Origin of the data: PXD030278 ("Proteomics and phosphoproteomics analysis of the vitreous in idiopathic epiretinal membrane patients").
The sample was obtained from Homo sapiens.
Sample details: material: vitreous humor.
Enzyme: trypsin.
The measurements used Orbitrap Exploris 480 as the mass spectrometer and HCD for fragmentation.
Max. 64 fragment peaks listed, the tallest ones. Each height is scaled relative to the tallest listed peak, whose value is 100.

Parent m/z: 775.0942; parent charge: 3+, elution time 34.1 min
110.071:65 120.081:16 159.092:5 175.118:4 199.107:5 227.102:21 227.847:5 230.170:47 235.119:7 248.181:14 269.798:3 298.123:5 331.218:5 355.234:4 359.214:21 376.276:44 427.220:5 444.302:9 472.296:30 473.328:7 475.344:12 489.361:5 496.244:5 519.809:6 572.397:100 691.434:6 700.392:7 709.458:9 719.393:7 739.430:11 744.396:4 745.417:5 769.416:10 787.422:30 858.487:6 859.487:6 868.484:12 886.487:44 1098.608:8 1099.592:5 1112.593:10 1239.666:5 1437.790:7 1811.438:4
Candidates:
1) [TMT6plex]-EIPMSVPEISSSQHPVK[TMT6plex]: very high
Modifications: a TMT 6/10/11-plex tag on the N-terminus and a TMT 6/10/11-plex tag on K17
Elemental formula: C97[13C]8H173N23[15N]2O31S
Precursor mass error: -2.2 ppm
Intensity explained: 80%
Backbone bonds with an ion: 11 of 16
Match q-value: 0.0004
Organism: Homo sapiens
Neutral mass: 2322.261 Da
Assignments: 376.28 y1; 475.34 y2; 572.40 y3; 709.46 y4; 355.23 y4^2; 1098.61 y8; 1437.79 y11; 719.39 y11^2; 359.21 b1; 472.30 b2; 700.39 b4; 787.42 b5; 886.49 b6; 1112.59 b8; 868.48 b6-H2O; 331.22 a1; 444.30 a2; 769.42 p-NH3^3; 199.11 internal PE-CO; 227.10 internal PE; 235.12 internal HP; 427.22 internal PEIS; 110.07 imm(H); 230.17 whole tag